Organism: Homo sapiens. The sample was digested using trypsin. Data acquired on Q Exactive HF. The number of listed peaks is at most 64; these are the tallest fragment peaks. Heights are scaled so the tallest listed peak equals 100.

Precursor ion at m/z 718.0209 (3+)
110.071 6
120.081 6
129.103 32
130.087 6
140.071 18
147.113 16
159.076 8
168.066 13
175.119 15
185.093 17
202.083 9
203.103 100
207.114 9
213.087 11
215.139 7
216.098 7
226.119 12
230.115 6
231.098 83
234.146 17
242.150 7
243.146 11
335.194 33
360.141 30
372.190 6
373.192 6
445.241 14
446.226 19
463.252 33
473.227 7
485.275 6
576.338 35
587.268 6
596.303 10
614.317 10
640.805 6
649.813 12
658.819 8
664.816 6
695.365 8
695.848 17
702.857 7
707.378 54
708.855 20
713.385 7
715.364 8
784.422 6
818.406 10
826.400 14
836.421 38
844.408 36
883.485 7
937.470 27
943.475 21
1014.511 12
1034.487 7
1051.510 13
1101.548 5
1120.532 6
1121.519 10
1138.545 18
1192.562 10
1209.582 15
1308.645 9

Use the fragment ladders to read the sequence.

The precursor's neutral mass is 2151.041 Da, given m/z 718.0209 and charge 3+.

Take water plus a proton (19.018) as the start and read the y series from the C-terminus:
y1 147.113: +128.095 = K
y2 234.146: +87.033 = S
y3 335.194: +101.048 = T
y4 463.252: +128.058 = Q
y5 576.338: +113.086 = L/I
y6 707.378: +131.040 = M
y7 836.421: +129.043 = E
y8 937.470: +101.049 = T
y9 1051.510: +114.040 = N
y10 1138.545: +87.035 = S
y11 1209.582: +71.037 = A
y12 1308.645: +99.063 = V
Remaining mass between the last y ion and MH+: 843.40 = a gap, not read here

b series from the N-terminal end, starting value H+ (1.007):
b2 231.098: +230.091 = tentatively E + T, or M + V, order unknown
b3 360.141: +129.043 = E
b4 473.227: +113.086 = L/I
b5 587.268: +114.041 = N
b6 715.364: +128.096 = K
b7 844.408: +129.044 = E
b8 943.475: +99.067 = V
b9 1014.511: +71.036 = A
b10 1101.548: +87.037 = S

That gives [230.091 Da]ELNKEVASNTEMLQTSK; these steps do not settle the rest. L = Leu or Ile.

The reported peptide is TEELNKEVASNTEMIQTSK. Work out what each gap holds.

230.091 Da is TE, whose residues add up to 230.090.
Peptide mass: 2151.037 Da (calculated).

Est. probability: 0.99
Peak annotations: 129.103 y1-H2O, 130.087 y1-NH3, 147.113 y1, 159.076 int. AS, 202.083 int. SN, 203.103 a2, 213.087 b2-H2O, 216.098 int. NT, 230.115 int. QT, 231.098 b2, 234.146 y2, 242.150 int. IQ, 243.146 int. NK, 335.194 y3, 360.141 b3, 372.190 int. NKE, 373.192 int. MIQ, 445.241 y4-H2O, 446.226 y4-NH3, 463.252 y4, 473.227 b4, 485.275 int. ELNK, 576.338 y5, 587.268 b5, 649.813 b12-H2O^2, 658.819 b12^2, 707.378 y6, 715.364 b6, 818.406 y7-H2O, 826.400 b7-H2O, 836.421 y7, 844.408 b7, 937.470 y8, 943.475 b8, 1014.511 b9, 1034.487 y9-NH3, 1051.510 y9, 1101.548 b10, 1120.532 y10-H2O, 1121.519 y10-NH3, 1138.545 y10, 1192.562 y11-NH3, 1209.582 y11, 1308.645 y12